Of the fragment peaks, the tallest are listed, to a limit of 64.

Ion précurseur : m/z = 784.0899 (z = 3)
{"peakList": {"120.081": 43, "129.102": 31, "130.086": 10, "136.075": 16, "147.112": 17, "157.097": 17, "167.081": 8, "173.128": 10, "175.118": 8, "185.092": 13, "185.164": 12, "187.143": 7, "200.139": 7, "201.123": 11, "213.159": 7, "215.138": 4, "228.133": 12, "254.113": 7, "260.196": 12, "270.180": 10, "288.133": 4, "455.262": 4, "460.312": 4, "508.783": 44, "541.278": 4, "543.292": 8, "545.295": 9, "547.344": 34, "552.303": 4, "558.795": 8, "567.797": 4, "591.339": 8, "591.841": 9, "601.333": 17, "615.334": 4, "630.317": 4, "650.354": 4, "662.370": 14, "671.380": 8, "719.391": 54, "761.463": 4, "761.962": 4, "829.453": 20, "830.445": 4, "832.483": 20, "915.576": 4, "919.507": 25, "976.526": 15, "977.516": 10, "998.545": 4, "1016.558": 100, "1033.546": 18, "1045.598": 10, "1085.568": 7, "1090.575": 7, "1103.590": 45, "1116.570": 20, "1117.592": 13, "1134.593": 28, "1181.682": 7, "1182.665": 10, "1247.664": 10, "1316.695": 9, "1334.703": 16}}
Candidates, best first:
1) KPAFNLSAFGTLSPSLGN[+0.9840]SSILK [high, 99%]
Mods: deamidation on N18
Formula: C107H172N26O33
Monoisotopic mass: 2349.2580 Da
Protein: Nuclear pore complex protein Nup153 (NUP153, P49790)
Protein positions: 228-250
Taxon: Homo sapiens
Measured neutral mass: 2349.248 Da
Stretches of unproven order: K1-L6, S7-A8
Ion assignments:
1016.558 → y10
719.391 → y7
1103.590 → y11
508.783 → y10²⁺
120.081 → imm(F)
547.344 → y5
129.102 → y1-H2O
1134.593 → b11
919.507 → y9
1116.570 → b11-H2O
832.483 → y8
829.453 → b8
1033.546 → b10
157.097 → internal SP-CO
147.112 → y1
1334.703 → b13
976.526 → b9
662.370 → y6
185.092 → internal SP
228.133 → internal NL
260.196 → y2
201.123 → internal LS
1247.664 → b12
130.086 → y1-NH3
173.128 → internal LS-CO
1316.695 → b13-H2O
558.795 → b11-H2O²⁺
671.380 → b6
167.081 → internal SP-H2O
543.292 → y11-H2O²⁺
200.139 → internal NL-CO
187.143 → y3²⁺
567.797 → b11²⁺
615.334 → b12-H2O²⁺
541.278 → b5-NH3
998.545 → y10-H2O
215.138 → internal TL
460.312 → y4
650.354 → y13-H2O²⁺
552.303 → y11²⁺

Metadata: Derived from Homo sapiens. Experimental condition: run type: fraction series; strain: HEK293; material: cells; dose: 1 mg peptide; fraction: 06. Proteins were cut into peptides with trypsin. Peptide fragmentation: HCD.